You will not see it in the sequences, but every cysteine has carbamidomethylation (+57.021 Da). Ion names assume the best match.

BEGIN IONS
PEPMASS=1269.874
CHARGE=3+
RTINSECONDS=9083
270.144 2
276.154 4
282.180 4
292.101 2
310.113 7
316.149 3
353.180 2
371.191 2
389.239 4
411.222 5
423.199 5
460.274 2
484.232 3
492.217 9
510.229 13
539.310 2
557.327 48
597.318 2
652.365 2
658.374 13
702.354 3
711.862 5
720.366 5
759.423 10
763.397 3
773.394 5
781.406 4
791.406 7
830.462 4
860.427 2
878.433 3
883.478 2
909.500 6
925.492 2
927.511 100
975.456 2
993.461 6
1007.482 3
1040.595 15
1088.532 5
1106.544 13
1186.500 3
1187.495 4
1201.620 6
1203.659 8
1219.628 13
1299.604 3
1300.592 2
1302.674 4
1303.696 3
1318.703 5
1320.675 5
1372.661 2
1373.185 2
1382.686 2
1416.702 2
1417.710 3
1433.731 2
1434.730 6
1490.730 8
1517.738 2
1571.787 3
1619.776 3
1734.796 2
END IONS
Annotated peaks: 927.511 y9, 557.327 y5, 1040.595 y10, 658.374 y6, 1219.628 b12, 1106.544 b11, 510.229 b5, 759.423 y7, 492.217 b5-H2O, 1490.730 y14, 1203.659 y11, 310.113 b3, 791.406 b8, 993.461 b10, 909.500 y9-H2O, 1201.620 b12-H2O, 1434.730 b14, 1088.532 b11-H2O, 411.222 internal PALE, 1320.675 b13, 720.366 b7, 773.394 b8-H2O, 423.199 b4, 282.180 internal PLA, 276.154 y2, 830.462 y8, 389.239 y3, 1302.674 b13-H2O, 702.354 b7-H2O, 878.433 b9, 1417.710 b14-H2O iso1, 1619.776 y15, 316.149 internal DLS, 860.427 b9-H2O, 1416.702 b14-H2O, 292.101 b3-H2O, 975.456 b10-H2O, 371.191 internal PATT, 270.144 internal PAT, 460.274 y4, 597.318 internal PLASDI, 1734.796 y16
First choice: GHDLSPLASDILTNTS(ph)GS(ph)M(ox)DEGDDYLPATTPALEK, probability 55% or GHDLSPLASDILTNT(ph)S(ph)GSM(ox)DEGDDYLPATTPALEK, probability 25% or GHDLSPLASDILTNT(ph)SGS(ph)M(ox)DEGDDYLPATTPALEK, probability 20%
Observed mass: 3806.600 Da

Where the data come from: Organisms in this study: Macaca mulatta and Rattus norvegicus. Digestion was done with trypsin. Which instrument? Q Exactive.